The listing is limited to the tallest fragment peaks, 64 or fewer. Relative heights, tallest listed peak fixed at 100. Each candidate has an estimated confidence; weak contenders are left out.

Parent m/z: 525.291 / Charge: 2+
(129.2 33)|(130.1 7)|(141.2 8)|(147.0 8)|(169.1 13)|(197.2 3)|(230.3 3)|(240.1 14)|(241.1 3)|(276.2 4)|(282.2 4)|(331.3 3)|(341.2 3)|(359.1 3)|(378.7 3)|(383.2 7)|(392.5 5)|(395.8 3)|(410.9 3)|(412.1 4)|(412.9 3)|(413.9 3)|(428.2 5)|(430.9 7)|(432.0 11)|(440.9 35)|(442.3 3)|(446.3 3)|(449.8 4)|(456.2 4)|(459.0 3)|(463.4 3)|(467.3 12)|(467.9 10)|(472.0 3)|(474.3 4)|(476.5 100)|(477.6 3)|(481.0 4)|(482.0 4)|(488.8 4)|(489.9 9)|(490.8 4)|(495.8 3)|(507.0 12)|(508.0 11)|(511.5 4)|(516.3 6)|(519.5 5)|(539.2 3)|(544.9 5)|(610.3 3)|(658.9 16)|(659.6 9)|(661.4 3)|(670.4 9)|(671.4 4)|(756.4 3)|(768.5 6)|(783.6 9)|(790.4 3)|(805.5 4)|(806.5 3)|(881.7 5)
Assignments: 129.2 y1-H2O, 141.2 a2, 147.0 y1, 169.1 b2, 282.2 b3, 383.2 b4, 440.9 y8-H3PO4^2, 442.3 y3, 476.5 prec-H3PO4^2, 489.9 y8^2, 511.5 b5, 539.2 y4, 670.4 y6-H3PO4, 671.4 y6-H3PO4 iso1, 768.5 y6, 783.6 y7-H3PO4, 805.5 b8-H3PO4
Plausible peptides:
1) APLTKPS[Phospho]KK: 0.70
2) APLT[Phospho]KPSKK: 0.25
These differ only in where the modification sits.
Precursor neutral mass: 1048.567 Da

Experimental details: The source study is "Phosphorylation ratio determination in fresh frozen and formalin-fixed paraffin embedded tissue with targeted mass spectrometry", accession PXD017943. The sample was obtained from Homo sapiens. Instrument: Orbitrap Fusion Lumos. MS2 resolution: low (0.5 m/z tolerance).